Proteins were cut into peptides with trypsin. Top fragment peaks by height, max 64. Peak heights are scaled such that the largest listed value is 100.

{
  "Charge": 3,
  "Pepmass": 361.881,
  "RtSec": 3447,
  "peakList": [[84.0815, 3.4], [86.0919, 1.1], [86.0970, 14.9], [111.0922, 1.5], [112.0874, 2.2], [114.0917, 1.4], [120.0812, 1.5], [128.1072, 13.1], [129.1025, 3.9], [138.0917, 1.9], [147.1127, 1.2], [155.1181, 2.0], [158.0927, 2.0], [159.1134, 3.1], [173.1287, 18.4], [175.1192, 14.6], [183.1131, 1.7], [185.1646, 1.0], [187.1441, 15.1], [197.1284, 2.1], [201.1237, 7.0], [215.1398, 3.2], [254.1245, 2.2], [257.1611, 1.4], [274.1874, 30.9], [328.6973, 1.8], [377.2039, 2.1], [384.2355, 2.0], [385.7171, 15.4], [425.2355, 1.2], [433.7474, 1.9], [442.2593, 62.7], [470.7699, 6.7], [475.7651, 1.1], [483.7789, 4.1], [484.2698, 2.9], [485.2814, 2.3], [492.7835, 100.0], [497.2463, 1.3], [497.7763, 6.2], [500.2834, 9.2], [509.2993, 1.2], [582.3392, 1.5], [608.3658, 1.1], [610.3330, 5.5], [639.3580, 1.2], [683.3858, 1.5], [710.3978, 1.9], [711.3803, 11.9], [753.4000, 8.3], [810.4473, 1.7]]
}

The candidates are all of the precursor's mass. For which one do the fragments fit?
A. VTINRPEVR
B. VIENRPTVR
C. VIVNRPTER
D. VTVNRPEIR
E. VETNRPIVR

Answer: A, VTINRPEVR.

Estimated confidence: confident
Annotated peaks:
* 492.78 = y8++
* 442.26 = y7++
* 274.19 = y2
* 173.13 = a2
* 385.72 = y6++
* 187.14 = internal-TI-CO
* 86.10 = imm(L/I)
* 175.12 = y1
* 500.28 = y4
* 753.40 = y6-NH3
* 201.12 = b2
* 483.78 = y8-H2O++
* 215.14 = internal-TI
* 484.27 = y8-NH3++
* 485.28 = internal-TINR
* 112.09 = imm(R-NH3)
* 197.13 = internal-TI-H2O
* 377.20 = y6-NH3++
* 384.24 = internal-INR
* 158.09 = y1-NH3
* 433.75 = y7-NH3++
* 328.70 = y5++
* 810.45 = b7
* 183.11 = b2-H2O
* 257.16 = y2-NH3
* 497.25 = internal-NRPE
* 639.36 = y5-NH3